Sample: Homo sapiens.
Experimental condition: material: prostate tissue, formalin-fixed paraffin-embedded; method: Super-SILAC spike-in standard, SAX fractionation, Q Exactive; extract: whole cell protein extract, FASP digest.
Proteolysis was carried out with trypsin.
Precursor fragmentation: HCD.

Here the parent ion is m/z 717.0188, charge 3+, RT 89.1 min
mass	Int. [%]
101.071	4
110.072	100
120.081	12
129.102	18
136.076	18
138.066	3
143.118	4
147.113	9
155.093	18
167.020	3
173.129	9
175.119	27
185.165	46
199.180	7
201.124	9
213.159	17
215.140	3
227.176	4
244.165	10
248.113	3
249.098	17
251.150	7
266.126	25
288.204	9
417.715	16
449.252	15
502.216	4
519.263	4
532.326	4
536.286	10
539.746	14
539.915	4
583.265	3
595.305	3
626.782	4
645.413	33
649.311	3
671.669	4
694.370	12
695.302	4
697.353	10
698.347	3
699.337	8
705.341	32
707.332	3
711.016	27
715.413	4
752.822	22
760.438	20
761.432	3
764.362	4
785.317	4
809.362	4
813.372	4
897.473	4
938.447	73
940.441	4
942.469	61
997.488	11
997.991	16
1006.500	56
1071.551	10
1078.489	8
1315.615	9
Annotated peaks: y1 +R 175.119, y2 +L 288.204, y4 +ML 532.326, y5 +L 645.413, y6 +D 760.438, y7 2+ +H 449.252, y9 +SS 1071.551, y9 2+ 536.286, y11 +ED 1315.615, y13 2+ +PD 764.362, y16 2+ +SLR 942.469, y17 2+ +Q 1006.500, b2 +HQ 266.126, b7 2+ 417.715, b9 +ED 1078.489, b9 2+ 539.746, b10 2+ +S 583.265, b11 2+ +S 626.782, b12 2+ +H 695.302, b13 2+ +D 752.822, b14 2+ +L 809.362, y11-H2O 2+ 649.311, y17-H2O 2+ 997.488, y17-NH3 2+ 997.991, b2-H2O 248.113, b2-NH3 249.098, parent-H2O 3+ 711.016, internal SL-CO 173.129, internal LL-CO 199.180, internal SL 201.124, internal LL 227.176, imm(Q) 101.071, imm(H) 110.072
Suggested sequence: HQSLRPDEDSSHDLMLLR
Confidence: 0.99
Also possible: -
Modifications: none
Chemical formula: C89H145N29O31S
Calculated monoisotopic mass: 2148.0382 Da
Organism: Homo sapiens